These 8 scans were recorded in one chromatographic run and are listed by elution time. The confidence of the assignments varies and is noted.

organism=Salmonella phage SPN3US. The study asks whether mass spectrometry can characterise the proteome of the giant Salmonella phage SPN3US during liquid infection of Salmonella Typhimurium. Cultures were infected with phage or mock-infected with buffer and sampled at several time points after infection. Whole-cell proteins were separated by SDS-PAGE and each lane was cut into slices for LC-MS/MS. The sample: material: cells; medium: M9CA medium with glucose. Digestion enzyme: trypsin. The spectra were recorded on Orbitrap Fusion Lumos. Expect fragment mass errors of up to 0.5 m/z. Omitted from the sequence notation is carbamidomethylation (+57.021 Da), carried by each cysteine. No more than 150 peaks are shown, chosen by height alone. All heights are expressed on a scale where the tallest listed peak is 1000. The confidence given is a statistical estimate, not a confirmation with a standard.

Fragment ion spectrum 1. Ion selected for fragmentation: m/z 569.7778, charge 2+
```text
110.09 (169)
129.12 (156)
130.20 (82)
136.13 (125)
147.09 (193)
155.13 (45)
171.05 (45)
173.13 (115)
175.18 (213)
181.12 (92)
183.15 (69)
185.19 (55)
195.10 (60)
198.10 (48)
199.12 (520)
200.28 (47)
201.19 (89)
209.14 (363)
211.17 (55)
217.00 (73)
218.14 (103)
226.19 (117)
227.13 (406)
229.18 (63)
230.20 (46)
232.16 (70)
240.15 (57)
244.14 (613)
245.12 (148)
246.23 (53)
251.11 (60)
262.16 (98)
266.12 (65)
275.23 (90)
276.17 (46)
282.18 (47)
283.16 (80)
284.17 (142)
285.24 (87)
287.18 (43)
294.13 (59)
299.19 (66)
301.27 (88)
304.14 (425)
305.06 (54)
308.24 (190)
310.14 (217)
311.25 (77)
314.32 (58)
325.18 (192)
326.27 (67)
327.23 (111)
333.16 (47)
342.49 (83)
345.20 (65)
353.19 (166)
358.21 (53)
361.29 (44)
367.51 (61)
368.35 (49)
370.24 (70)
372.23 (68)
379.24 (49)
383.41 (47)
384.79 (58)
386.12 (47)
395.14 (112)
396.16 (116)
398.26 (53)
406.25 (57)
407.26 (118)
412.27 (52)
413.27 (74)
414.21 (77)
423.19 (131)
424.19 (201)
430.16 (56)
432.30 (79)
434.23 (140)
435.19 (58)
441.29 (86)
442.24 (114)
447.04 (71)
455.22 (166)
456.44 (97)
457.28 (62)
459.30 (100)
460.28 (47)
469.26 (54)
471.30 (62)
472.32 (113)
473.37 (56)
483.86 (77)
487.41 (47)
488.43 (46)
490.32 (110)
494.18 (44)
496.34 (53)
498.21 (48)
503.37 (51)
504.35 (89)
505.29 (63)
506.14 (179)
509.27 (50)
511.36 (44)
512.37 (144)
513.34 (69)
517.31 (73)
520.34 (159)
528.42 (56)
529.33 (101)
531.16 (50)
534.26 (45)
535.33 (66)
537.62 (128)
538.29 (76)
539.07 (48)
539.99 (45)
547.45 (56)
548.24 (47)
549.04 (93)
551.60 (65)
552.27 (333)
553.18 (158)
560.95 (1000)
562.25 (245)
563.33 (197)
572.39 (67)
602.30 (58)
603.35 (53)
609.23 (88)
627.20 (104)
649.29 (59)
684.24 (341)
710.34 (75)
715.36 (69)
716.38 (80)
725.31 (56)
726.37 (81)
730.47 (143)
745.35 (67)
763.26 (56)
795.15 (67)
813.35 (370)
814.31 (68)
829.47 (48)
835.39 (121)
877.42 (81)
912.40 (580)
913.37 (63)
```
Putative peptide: [+26.0157]-VTVEGHADER
How sure: favoured
Alternative assignments: none found
Observed mass: 1137.541 Da
Fragment matches: 110.09 -> immonium H; 175.18 -> y1; 199.12 -> a2; 209.14 -> b2-H2O; 227.13 -> b2; 304.14 -> y2; 308.24 -> b3-H2O; 407.26 -> y7(2+); 455.22 -> b4; 490.32 -> y4; 512.37 -> b5; 560.95 -> p-H2O(2+); 609.23 -> y5-H2O; 627.20 -> y5; 649.29 -> b6; 684.24 -> y6; 813.35 -> y7; 814.31 -> y7 13C; 835.39 -> b8; 912.40 -> y8; 913.37 -> y8 13C

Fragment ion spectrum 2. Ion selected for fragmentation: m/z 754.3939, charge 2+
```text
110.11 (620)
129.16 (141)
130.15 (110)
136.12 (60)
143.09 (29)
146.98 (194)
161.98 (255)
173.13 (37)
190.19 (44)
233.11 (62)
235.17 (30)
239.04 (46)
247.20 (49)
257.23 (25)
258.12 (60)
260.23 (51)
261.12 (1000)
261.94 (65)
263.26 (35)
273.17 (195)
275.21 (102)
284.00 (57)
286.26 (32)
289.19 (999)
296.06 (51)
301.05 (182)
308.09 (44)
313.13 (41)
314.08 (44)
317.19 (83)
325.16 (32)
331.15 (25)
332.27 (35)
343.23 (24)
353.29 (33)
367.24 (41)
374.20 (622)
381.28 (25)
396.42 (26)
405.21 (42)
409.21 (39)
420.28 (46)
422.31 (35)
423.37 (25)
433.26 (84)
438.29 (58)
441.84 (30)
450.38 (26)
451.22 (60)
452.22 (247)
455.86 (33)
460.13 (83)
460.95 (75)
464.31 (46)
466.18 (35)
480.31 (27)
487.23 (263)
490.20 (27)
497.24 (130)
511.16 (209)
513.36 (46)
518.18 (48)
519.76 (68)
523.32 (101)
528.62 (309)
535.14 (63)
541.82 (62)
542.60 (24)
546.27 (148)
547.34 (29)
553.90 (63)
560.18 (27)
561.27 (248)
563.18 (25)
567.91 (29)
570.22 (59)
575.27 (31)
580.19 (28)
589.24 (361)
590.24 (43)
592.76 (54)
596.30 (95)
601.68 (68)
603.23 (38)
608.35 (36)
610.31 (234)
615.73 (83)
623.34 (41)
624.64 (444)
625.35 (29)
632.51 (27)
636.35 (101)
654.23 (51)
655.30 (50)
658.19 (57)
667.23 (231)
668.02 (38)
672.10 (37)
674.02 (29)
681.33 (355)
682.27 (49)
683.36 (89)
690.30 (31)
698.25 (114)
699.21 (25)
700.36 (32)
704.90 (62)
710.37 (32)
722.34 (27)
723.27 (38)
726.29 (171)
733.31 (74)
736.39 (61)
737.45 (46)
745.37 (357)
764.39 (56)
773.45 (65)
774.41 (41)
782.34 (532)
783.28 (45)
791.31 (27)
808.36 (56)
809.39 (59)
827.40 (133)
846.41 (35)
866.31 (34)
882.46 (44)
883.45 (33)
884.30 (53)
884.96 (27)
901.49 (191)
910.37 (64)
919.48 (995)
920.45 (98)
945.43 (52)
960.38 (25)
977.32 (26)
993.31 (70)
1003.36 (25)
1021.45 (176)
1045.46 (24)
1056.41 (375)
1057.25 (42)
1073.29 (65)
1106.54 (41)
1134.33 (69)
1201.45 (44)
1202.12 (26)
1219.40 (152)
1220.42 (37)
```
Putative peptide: [+26.0157]-VYYHHTGHIGGIK
How sure: probable
Alternative assignments: none found
Mods: an acetaldehyde adduct on the N-terminus
Mass error: +0.0 ppm
Matched intensity: 60%
Bond coverage: 11 of 12
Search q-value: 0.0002
Observed mass: 1506.773 Da
Residues whose order the peaks leave open: V1-Y2
Fragment matches: 110.11 -> immonium H; 129.16 -> y1-H2O; 136.12 -> immonium Y; 146.98 -> y1; 260.23 -> y2; 261.12 -> a2; 289.19 -> b2; 317.19 -> y3; 374.20 -> y4; 452.22 -> b3; 460.13 -> y9(2+); 487.23 -> y5; 511.16 -> b8(2+); 528.62 -> y10(2+); 561.27 -> a4; 589.24 -> b4; 590.24 -> b4 13C; 596.30 -> b10(2+); 610.31 -> y11(2+); 681.33 -> y7; 682.27 -> y7 13C; 698.25 -> a5; 726.29 -> b5; 745.37 -> p-H2O(2+); 764.39 -> y8-H2O; 782.34 -> y8; 783.28 -> y8 13C; 809.39 -> b6-H2O; 827.40 -> b6; 866.31 -> b7-H2O; 884.30 -> b7; 901.49 -> y9-H2O; 919.48 -> y9; 920.45 -> y9 13C; 1021.45 -> b8; 1056.41 -> y10; 1057.25 -> y10 13C

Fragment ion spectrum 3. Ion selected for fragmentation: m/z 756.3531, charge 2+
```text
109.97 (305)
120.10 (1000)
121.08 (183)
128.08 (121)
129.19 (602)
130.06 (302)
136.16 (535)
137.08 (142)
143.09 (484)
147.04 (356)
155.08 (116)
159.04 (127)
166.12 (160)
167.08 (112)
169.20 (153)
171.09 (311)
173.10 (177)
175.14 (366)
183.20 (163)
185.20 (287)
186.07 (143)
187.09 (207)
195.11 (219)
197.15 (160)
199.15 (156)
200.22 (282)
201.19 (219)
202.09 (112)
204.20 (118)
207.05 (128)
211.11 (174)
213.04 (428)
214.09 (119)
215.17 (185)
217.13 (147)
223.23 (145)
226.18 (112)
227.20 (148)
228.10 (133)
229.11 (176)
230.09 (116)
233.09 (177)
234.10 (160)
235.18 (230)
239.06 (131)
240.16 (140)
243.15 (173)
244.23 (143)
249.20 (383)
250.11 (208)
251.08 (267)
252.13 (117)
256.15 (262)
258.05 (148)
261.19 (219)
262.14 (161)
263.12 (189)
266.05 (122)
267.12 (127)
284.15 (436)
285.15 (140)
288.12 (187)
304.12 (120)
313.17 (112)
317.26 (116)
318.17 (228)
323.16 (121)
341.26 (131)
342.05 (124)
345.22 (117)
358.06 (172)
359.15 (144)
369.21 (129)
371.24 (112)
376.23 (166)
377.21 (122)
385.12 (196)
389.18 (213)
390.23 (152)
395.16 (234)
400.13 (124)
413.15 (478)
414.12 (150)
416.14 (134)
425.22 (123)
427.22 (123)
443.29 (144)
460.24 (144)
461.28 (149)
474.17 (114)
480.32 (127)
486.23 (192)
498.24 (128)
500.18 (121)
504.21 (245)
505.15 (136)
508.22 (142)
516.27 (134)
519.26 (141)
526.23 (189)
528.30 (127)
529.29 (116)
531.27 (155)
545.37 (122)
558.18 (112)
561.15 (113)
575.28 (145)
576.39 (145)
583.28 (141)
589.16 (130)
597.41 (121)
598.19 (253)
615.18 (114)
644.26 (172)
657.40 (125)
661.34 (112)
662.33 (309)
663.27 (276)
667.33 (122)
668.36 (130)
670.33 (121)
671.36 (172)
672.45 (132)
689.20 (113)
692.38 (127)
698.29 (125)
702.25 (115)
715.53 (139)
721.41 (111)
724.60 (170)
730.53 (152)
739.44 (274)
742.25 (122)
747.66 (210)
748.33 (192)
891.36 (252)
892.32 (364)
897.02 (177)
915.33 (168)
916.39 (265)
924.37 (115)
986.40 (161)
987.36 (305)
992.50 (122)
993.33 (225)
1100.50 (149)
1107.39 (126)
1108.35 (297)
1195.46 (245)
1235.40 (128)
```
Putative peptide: GIFSNTN[+0.9840]DSADTLR
How sure: probable
Alternative assignments: none found
Mods: deamidation on N7
Mass error: +1.1 ppm
Matched intensity: 15%
Bond coverage: 11 of 13
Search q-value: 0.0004
Observed mass: 1510.692 Da
Residues whose order the peaks leave open: G1-I2, N7-D8
Fragment matches: 120.10 -> immonium F; 143.09 -> a2; 171.09 -> b2; 175.14 -> y1; 288.12 -> y2; 318.17 -> b3; 389.18 -> y3; 504.21 -> y4; 519.26 -> b5; 575.28 -> y5; 662.33 -> y6; 892.32 -> y8; 993.33 -> y9; 1107.39 -> y10

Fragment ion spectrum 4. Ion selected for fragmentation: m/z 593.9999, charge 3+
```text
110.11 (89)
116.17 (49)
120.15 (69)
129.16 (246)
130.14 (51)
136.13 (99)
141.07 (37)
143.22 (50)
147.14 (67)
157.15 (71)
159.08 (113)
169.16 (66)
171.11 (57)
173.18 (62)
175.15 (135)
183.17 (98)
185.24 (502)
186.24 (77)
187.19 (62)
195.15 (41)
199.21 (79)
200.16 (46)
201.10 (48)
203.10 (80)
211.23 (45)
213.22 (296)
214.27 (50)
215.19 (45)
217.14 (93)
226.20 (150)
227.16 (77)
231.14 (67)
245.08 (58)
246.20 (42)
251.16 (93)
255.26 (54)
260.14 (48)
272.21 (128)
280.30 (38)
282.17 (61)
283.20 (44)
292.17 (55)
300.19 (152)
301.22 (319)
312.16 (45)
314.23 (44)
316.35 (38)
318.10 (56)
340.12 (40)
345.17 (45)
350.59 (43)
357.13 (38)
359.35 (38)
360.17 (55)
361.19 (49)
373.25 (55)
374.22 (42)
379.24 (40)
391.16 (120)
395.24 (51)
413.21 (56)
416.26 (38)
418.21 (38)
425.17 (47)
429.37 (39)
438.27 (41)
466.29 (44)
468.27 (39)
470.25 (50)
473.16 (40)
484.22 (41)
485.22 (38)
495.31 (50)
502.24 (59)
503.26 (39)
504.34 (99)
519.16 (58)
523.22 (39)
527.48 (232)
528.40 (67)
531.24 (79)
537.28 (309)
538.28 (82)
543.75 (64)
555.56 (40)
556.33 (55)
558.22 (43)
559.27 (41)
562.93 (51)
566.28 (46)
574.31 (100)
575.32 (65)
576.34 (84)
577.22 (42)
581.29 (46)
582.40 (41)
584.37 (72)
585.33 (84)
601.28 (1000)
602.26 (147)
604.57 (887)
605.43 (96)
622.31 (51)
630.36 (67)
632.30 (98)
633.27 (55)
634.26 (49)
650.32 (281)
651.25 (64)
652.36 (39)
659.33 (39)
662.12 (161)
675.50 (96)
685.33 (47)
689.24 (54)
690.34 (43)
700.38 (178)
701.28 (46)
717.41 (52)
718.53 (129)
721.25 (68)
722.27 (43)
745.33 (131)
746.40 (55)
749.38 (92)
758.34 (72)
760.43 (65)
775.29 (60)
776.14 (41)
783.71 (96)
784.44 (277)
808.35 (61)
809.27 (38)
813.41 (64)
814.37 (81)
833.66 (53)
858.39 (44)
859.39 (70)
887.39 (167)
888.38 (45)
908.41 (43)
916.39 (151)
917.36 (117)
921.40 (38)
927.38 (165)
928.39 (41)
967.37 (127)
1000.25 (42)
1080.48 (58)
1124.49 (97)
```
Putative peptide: [+42.0106]-TSSIPKPDVIVPISER
How sure: probable
Alternative assignments: none found
Mods: acetylation on the N-terminus
Mass error: +0.0 ppm
Matched intensity: 20%
Bond coverage: 10 of 15
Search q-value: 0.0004
Protein match: Uncharacterized protein (SPN3US_0103, G5DEJ6)
Observed mass: 1778.978 Da
Residues whose order the peaks leave open: T1-S2, P5-K6, P7-V9, S14-E15
Fragment matches: 175.15 -> y1; 203.10 -> a2; 231.14 -> b2; 301.22 -> y5(2+); 318.10 -> b3; 391.16 -> y3; 504.34 -> y4; 601.28 -> y5; 602.26 -> y5 13C; 675.50 -> y12(2+); 700.38 -> y6; 701.28 -> y6 13C; 813.41 -> y7; 967.37 -> b9; 1080.48 -> b10; 1124.49 -> y10

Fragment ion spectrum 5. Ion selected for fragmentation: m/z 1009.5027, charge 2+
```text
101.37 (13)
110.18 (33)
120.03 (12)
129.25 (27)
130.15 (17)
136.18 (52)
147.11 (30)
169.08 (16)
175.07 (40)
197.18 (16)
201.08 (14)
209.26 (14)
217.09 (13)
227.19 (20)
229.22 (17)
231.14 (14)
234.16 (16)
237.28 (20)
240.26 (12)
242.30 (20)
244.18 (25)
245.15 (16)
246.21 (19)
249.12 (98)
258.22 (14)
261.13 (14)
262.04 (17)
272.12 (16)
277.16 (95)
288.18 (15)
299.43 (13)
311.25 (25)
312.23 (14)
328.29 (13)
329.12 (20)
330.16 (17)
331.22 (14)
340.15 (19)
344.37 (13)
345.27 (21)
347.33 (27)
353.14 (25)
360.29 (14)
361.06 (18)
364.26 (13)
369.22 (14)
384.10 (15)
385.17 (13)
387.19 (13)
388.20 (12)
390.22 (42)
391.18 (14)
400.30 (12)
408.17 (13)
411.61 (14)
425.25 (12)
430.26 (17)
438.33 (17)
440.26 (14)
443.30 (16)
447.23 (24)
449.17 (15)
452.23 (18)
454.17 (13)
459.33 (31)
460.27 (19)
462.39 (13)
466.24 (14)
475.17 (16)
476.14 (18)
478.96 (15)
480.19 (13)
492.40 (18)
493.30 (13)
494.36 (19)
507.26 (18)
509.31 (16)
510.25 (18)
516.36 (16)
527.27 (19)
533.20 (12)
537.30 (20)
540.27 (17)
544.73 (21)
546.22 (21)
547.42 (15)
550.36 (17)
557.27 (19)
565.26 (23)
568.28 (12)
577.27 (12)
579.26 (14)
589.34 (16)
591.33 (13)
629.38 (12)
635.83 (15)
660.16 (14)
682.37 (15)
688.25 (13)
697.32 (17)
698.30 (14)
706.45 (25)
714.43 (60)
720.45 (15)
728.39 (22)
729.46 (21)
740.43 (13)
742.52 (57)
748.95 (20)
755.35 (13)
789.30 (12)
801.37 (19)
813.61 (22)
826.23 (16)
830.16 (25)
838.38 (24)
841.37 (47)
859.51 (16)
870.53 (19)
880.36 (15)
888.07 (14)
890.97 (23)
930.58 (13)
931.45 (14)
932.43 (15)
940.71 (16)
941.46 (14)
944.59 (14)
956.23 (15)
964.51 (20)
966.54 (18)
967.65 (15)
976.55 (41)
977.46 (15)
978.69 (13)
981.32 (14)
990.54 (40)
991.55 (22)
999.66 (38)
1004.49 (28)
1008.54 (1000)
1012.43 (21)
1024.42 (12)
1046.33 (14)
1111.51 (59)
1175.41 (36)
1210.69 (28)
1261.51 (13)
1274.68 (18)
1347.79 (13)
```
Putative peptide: YILSQHVYADAFNM[+15.9949]TVK as its M+2 isotope
How sure: secure
Alternative assignments: none found
Mods: oxidation on M14
Matched intensity: 19%
Bond coverage: 10 of 16
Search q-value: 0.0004
Protein match: Putative DNA-directed RNA polymerase beta' subunit (SPN3US_0035, G5DEC8)
Observed mass: 2016.991 Da (M+2 peak)
Residues whose order the peaks leave open: Y1-I2, S4-H6, D10-A11, F12-M14
Fragment matches: 110.18 -> immonium H; 120.03 -> immonium F; 147.11 -> y1; 246.21 -> y2; 249.12 -> a2; 277.16 -> b2; 347.33 -> y3; 390.22 -> b3; 391.18 -> b3 13C; 459.33 -> b4-H2O; 714.43 -> a6; 742.52 -> b6; 755.35 -> y6; 841.37 -> b7; 941.46 -> y8; 999.66 -> p-H2O(2+); 1004.49 -> b8; 1012.43 -> y9; 1175.41 -> y10; 1261.51 -> b11; 1274.68 -> y11

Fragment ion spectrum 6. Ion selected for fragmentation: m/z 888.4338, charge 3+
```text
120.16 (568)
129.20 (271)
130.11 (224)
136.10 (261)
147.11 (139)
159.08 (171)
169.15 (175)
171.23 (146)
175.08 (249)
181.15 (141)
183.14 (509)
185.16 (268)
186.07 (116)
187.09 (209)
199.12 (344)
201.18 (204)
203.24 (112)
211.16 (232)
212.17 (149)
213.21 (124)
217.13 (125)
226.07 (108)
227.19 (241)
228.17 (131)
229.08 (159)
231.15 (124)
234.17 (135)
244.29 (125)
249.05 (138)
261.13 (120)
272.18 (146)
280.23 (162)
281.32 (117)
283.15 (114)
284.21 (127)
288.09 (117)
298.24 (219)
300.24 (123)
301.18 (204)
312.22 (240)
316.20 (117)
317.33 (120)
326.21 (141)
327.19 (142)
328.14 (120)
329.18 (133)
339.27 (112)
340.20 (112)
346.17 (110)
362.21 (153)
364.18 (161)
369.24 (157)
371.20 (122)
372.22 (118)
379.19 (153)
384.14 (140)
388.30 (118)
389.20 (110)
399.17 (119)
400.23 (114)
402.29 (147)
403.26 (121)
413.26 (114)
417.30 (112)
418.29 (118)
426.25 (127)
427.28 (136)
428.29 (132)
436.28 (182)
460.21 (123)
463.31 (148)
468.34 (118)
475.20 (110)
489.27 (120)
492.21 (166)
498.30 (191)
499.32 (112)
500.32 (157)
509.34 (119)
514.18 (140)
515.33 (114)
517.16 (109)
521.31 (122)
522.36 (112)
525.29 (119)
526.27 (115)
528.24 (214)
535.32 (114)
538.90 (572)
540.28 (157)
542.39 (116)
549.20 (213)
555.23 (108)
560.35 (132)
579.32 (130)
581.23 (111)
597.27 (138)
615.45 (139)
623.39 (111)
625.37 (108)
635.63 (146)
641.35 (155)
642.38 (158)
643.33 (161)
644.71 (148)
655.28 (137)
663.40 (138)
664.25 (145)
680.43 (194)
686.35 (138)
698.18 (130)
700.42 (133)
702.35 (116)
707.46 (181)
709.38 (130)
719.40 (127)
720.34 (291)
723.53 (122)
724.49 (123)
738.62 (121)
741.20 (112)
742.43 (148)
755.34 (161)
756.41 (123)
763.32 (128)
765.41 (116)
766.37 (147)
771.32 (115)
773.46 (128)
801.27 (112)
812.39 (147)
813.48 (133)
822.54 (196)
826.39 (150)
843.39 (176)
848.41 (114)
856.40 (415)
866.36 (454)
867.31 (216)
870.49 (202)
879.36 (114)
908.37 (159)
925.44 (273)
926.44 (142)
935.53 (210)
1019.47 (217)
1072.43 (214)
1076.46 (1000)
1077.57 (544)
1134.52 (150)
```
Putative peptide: QHICSWLFTDAGGLPITTDLSDSK as its M+1 isotope
How sure: secure
Alternative assignments: none found
Mods: only the fixed ones
Matched intensity: 21%
Bond coverage: 9 of 23
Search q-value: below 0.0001
Protein match: YomR (SPN3US_0168, G5DER1)
Observed mass: 2662.280 Da (M+1 peak)
Residues whose order the peaks leave open: Q1-I3, C4-L7, T9-L14, P15-I16, L20-D22
Fragment matches: 120.16 -> immonium F; 147.11 -> y1; 159.08 -> immonium W; 234.17 -> y2; 249.05 -> b2-NH3; 379.19 -> b3; 538.90 -> y10(2+); 549.20 -> y5; 664.25 -> y6; 866.36 -> y8; 867.31 -> y8 13C; 908.37 -> b7-NH3; 925.44 -> b7; 926.44 -> b7 13C; 1072.43 -> b8; 1076.46 -> y10; 1077.57 -> y10 13C

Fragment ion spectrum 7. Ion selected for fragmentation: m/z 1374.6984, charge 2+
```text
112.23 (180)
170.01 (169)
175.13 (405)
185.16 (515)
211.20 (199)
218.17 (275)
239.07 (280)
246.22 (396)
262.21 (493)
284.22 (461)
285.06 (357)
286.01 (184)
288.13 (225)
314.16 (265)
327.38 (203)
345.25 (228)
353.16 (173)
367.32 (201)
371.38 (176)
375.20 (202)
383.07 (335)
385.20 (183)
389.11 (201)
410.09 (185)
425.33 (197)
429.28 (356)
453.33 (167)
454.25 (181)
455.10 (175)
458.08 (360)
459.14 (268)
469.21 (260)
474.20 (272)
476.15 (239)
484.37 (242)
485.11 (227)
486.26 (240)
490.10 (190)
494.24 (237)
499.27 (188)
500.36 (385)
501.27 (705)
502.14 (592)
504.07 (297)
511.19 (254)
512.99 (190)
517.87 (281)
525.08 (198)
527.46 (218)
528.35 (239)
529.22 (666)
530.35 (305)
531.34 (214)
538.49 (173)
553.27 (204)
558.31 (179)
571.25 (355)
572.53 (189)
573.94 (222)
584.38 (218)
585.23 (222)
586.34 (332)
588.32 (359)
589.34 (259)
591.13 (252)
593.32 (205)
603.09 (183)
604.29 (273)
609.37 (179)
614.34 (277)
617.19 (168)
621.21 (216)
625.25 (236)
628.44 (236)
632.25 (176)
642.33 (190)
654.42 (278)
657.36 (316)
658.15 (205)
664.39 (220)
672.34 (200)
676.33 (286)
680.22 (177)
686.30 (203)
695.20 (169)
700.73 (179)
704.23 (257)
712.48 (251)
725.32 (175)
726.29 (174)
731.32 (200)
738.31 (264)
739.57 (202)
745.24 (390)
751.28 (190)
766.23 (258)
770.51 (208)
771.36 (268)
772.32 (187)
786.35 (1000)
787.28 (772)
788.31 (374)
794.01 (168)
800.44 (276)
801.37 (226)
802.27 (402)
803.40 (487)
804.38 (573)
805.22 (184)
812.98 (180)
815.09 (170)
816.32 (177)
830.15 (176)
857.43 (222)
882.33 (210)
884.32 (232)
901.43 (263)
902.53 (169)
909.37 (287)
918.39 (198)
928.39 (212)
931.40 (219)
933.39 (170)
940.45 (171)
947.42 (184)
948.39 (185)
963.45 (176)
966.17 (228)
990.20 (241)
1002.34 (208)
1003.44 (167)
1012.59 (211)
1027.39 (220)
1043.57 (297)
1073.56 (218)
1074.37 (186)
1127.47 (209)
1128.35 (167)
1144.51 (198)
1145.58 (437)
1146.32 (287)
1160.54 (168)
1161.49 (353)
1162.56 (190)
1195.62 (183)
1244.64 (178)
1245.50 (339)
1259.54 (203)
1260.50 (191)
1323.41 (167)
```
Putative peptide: DNVEYVNLISEVIMNELNQPSGLR as its M+2 isotope
How sure: favoured
Alternative assignments: none found
Observed mass: 2747.382 Da (M+2 peak)
Fragment matches: 175.13 -> y1; 288.13 -> y2; 345.25 -> y3; 458.08 -> b4; 529.22 -> y5; 530.35 -> y5 13C; 603.09 -> b5-H2O; 604.29 -> b5-NH3; 621.21 -> b5; 657.36 -> y6; 771.36 -> y7; 816.32 -> b7-H2O; 884.32 -> y8; 947.42 -> b8; 1043.57 -> b9-NH3; 1127.47 -> y10; 1128.35 -> y10 13C; 1259.54 -> b11-NH3; 1260.50 -> b11-NH3 13C

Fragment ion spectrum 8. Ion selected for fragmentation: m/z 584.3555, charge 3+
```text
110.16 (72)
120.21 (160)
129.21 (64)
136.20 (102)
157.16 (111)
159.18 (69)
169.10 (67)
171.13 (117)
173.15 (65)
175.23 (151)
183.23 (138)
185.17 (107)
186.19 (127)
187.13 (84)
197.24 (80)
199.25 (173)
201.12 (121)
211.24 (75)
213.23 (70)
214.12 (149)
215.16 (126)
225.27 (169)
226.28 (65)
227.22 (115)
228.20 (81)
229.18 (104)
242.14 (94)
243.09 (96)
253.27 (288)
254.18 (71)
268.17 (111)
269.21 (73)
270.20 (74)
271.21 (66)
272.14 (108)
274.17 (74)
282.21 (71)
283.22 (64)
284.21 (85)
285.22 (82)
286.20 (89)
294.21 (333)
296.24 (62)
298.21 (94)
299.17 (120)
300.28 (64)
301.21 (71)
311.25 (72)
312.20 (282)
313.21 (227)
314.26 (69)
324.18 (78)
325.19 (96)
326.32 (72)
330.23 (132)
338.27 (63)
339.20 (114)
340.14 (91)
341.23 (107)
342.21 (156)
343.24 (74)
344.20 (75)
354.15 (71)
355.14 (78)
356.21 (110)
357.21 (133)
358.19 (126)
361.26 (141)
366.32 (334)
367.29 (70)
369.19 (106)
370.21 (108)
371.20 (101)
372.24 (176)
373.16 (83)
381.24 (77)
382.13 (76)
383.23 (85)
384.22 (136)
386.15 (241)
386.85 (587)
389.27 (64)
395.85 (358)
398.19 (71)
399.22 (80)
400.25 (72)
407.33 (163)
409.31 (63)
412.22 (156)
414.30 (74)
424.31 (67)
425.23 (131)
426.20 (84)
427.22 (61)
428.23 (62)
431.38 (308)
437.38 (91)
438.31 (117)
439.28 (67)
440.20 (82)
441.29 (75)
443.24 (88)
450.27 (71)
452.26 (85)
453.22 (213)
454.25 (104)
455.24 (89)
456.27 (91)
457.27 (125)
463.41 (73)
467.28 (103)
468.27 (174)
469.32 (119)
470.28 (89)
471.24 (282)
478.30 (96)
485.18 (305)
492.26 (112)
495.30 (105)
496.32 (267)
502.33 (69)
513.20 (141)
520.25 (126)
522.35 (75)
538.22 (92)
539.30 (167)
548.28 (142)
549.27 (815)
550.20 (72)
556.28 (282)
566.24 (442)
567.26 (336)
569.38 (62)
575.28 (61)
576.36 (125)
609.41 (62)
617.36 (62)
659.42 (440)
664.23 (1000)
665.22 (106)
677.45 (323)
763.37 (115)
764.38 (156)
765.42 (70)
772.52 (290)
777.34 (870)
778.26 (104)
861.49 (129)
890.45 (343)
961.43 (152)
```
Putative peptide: [+26.0157]-ILLPLTLAILDGMSVR
How sure: favoured
Alternative assignments: none found
Observed mass: 1750.045 Da
Fragment matches: 253.27 -> b2; 274.17 -> y2; 338.27 -> a3; 344.20 -> y3-NH3; 361.26 -> y3; 366.32 -> b3; 367.29 -> b3 13C; 431.38 -> b8(2+); 463.41 -> b4; 492.26 -> y4; 549.27 -> y5; 550.20 -> y5 13C; 576.36 -> b5; 659.42 -> b6-H2O; 664.23 -> y6; 665.22 -> y6 13C; 677.45 -> b6; 772.52 -> b7-H2O; 777.34 -> y7; 778.26 -> y7 13C; 861.49 -> b8; 890.45 -> y8; 961.43 -> y9